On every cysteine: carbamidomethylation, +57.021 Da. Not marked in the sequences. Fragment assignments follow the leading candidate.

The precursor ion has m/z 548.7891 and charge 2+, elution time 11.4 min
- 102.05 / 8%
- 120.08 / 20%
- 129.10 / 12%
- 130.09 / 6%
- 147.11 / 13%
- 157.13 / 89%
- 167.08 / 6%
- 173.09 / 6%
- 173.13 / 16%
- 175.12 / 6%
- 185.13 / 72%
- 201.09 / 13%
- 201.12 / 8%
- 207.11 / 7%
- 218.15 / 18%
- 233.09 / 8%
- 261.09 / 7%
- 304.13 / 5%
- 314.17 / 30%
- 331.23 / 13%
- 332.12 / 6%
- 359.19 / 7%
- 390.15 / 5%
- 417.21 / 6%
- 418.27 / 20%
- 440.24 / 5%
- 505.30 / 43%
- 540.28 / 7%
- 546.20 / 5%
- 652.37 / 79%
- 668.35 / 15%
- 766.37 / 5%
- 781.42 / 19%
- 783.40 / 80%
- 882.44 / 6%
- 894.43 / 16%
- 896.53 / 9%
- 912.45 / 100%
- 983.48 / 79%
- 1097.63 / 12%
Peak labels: 147.11 is y1 | 218.15 is y2 | 331.23 is y3 | 418.27 is y4 | 505.30 is y5 | 652.37 is y6 | 783.40 is y7 | 912.45 is y8 | 983.48 is y9 | 185.13 is b2 | 314.17 is b3 | 129.10 is y1-H2O | 130.09 is y1-NH3 | 201.12 is y2-NH3 | 894.43 is y8-H2O | 157.13 is a2 | 540.28 is precursor-NH3 2+ | 173.09 is int(AE-CO) | 201.09 is int(AE) | 233.09 is int(EM-CO) | 261.09 is int(EM) | 332.12 is int(AEM) | 359.19 is int(SSLA) | 102.05 is E immonium | 120.08 is F immonium
Matches:
- LAEMFSSLAK (almost certain, 99%)
Formula: C49H81N11O15S
Monoisotopic mass: 1095.5634 Da
Mass error: +0.2 ppm
Cleavages seen: 9 of 9
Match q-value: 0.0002
Measured neutral mass: 1095.564 Da

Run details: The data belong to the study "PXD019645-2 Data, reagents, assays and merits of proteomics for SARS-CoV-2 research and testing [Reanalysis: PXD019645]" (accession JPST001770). Protease: trypsin. The mass spectrometer was Orbitrap Fusion Lumos.